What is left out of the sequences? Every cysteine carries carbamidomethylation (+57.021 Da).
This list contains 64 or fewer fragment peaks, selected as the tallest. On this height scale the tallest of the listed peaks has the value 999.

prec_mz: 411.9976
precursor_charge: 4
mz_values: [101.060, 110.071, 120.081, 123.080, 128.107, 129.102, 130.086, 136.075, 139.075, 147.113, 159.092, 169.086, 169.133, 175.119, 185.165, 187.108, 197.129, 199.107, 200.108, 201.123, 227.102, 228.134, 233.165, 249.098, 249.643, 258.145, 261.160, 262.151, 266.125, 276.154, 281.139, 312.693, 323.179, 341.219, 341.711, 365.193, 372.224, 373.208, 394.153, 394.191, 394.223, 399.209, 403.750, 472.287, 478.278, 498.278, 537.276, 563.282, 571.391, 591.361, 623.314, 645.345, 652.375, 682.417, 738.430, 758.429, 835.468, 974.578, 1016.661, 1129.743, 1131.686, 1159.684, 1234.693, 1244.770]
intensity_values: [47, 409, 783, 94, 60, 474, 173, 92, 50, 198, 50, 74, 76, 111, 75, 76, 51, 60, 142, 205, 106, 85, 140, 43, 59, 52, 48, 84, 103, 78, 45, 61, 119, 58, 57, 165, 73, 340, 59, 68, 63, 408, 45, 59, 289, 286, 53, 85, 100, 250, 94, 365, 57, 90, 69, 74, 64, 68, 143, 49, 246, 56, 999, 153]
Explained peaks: y1 at 147.113, y2 at 276.154, y3 at 373.208, y3(2+) at 187.108, y6 at 682.417, y6(2+) at 341.711, b5 at 623.314, b7 at 835.468, b10 at 1159.684, y1-H2O at 129.102, y1-NH3 at 130.086, y2-H2O at 258.145, a2 at 201.123, a10 at 1131.686, H immonium at 110.071
Best candidate: DLKEHVIKPVIPEK - secure
Calculated mass: 1643.9610 Da
Precursor mass error: +0.2 ppm
Intensity explained: 28%
Bond coverage: 7 of 13
Residues the ladder does not order: D1-H5, V6-I7, P9-V10

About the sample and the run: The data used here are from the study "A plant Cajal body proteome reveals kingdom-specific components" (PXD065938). Organism: Nicotiana benthamiana. The proteins underwent trypsin digestion. Charge deconvolution was applied to those fragments whose charge was readable.